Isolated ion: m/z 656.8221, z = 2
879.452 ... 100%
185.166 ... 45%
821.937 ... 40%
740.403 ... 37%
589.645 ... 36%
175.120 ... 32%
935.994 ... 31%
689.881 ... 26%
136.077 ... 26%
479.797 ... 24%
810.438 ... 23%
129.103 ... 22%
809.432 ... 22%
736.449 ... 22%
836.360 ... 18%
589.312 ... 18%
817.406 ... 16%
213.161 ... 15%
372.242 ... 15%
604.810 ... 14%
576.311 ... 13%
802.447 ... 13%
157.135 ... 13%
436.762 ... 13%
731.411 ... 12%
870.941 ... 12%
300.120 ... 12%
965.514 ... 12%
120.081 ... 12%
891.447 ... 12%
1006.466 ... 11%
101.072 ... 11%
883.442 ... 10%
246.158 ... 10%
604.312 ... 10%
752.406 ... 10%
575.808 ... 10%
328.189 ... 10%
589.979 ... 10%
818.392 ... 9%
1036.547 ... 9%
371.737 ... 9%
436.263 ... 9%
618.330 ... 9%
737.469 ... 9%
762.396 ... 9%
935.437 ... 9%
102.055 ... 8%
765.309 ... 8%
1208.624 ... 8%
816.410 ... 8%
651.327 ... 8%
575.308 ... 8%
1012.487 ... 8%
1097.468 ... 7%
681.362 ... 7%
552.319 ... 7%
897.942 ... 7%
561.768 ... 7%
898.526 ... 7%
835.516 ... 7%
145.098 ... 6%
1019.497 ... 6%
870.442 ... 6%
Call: TAQEMAEYLTR - very likely
PTMs: none
Formula: C55H89N15O20S
Theoretical neutral mass: 1311.6129 Da
Cleavages seen: 6 of 10
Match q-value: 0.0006
Source protein: Protein-Npi-phosphohistidine-sugar phosphotransferase (DEACI_0752, A0A8S0WEG6)
Position in protein: 663-673
Residues the ladder does not order: T1-Q3, Y8-T10
Ion assignments: 101.072 is imm. Q, 102.055 is imm. E, 136.077 is imm. Y, 145.098 is a2, 175.120 is y1, 552.319 is y4, 561.768 is y9-H2O(2+), 681.362 is y5, 752.406 is y6, 883.442 is y7, 1012.487 is y8
Likely interfering peptide: DRNYSEAVAYAIDKEAR/3 at m/z 657.66, with 246.158 is y2, 618.330 is y5, 731.411 is y6, 802.447 is y7, 836.360 is b7, 935.437 is b8, 965.514 is y8, 1006.466 is b9, 1036.547 is y9

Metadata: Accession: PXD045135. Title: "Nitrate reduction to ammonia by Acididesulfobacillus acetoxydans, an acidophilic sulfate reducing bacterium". The specimen is from Acididesulfobacillus acetoxydans. The sample: strain: DSM 29876; material: cells; medium: anoxic basal medium with glycerol and yeast extract; time: mid-exponential phase; treatment: nitrate as electron acceptor (20 mM nitrate). Protein digestion was performed with trypsin. The fragmentation method was HCD, and the measurements were made on Orbitrap Exploris 480.